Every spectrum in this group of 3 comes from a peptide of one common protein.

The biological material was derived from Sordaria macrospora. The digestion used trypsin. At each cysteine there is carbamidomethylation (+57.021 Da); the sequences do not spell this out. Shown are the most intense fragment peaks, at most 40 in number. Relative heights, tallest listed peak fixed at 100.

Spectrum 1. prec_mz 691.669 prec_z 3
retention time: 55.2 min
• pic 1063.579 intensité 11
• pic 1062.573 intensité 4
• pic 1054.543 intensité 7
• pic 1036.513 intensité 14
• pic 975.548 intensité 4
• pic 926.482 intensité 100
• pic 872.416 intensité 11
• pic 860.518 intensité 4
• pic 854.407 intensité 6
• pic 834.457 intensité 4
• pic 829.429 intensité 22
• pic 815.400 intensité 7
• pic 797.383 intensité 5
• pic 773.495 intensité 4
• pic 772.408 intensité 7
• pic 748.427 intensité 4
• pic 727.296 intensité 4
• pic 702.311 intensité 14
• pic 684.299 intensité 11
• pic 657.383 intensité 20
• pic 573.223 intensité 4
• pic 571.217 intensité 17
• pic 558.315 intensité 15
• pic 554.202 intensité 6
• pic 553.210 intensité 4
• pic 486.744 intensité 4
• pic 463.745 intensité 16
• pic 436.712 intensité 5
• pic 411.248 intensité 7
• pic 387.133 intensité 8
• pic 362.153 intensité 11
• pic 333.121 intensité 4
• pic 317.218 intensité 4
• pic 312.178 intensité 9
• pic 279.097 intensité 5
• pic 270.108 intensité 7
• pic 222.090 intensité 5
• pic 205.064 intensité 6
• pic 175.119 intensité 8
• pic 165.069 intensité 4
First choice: CPETTILGM[Oxidation]QPGDVFVHR (near certain)
Identified fragments: y8 926.482; y7 829.429; y5 657.383; b5-18 571.217; y8^2 463.745; y4 558.315; b6 702.311; b8 872.416; b6-18 684.299; y2 312.178; y1 175.119; b3 387.133; y6 772.408; y9 1054.543; y3 411.248; int(PGD) 270.108; b7 815.400; b8-18 854.407; int(GM[Oxidation]) 205.064; b7-18 797.383; int(GM[Oxidation]Q) 333.121

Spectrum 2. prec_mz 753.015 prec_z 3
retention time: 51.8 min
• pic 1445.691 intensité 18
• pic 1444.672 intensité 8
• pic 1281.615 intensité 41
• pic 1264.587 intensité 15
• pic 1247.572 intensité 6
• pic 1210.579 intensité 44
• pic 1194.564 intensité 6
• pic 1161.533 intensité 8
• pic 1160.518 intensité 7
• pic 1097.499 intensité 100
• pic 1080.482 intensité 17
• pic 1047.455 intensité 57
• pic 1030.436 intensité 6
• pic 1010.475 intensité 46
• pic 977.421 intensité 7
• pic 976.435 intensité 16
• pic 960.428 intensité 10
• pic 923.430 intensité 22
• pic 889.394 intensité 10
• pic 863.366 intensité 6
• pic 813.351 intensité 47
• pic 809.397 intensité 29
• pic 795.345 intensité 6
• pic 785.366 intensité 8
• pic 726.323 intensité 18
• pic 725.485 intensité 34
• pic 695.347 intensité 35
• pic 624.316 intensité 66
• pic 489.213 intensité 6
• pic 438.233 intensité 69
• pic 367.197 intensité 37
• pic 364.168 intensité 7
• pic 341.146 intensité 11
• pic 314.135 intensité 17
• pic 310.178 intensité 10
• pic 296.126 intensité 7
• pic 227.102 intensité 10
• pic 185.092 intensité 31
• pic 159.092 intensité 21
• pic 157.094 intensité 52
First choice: SPENTFHYALSSNNAWAGYK (near certain)
Identified fragments: y10 1097.499; y4 438.233; y5 624.316; b9 1047.455; b7 813.351; y9 1010.475; y11 1210.579; y12 1281.615; y3 367.197; y6 695.347; b2 185.092; y7 809.397; y8 923.430; imm W 159.092; int(PENTFH) 726.323; b3 314.135; y10-17 1080.482; b8 976.435; y12-17 1264.587; int(PEN) 341.146; int(PE) 227.102; y2 310.178; y13 1444.672; b10 1160.518; b3-18 296.126; b9-17 1030.436; b7-18 795.345; b11 1247.572

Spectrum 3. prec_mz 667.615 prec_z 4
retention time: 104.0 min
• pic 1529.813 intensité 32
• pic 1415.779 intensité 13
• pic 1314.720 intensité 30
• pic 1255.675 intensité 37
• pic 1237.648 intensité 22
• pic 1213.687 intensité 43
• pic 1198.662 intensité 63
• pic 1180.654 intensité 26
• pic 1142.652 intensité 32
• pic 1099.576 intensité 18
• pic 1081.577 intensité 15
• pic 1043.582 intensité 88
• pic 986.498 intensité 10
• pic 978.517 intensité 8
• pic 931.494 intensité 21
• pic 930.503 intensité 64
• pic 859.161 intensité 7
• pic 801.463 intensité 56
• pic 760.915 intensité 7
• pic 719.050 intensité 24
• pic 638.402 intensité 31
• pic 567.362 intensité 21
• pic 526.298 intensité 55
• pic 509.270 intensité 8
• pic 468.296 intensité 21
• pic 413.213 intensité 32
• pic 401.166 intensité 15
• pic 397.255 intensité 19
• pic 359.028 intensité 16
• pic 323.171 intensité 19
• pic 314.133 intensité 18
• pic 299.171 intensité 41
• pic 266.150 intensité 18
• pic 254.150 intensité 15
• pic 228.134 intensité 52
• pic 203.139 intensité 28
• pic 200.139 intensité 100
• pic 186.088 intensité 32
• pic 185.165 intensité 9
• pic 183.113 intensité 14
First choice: NIANIVSPTDINTTAVIEYAVAHLK (near certain)
Identified fragments: a2 200.139; y9 1043.582; y8 930.503; y7 801.463; b5 526.298; b2 228.134; y11 1213.687; b3 299.171; b4 413.213; y14 1529.813; int(AN) 186.088; y10 1142.652; y6 638.402; y12 1314.720; y4 468.296; y5 567.362; y3 397.255; int(PTD) 314.133; int(SPTD) 401.166; y13 1415.779; b5-17 509.270; y18^2 978.517

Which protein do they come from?
Carbonic anhydrase (cas1, C1L335).

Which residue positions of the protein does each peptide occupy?
SPENTFHYALSSNNAWAGYK (2-21), CPETTILGMQPGDVFVHR (50-67), NIANIVSPTDINTTAVIEYAVAHLK (68-92).

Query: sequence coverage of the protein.
The peptides cover 63 of the 234 residues, i.e. 27%.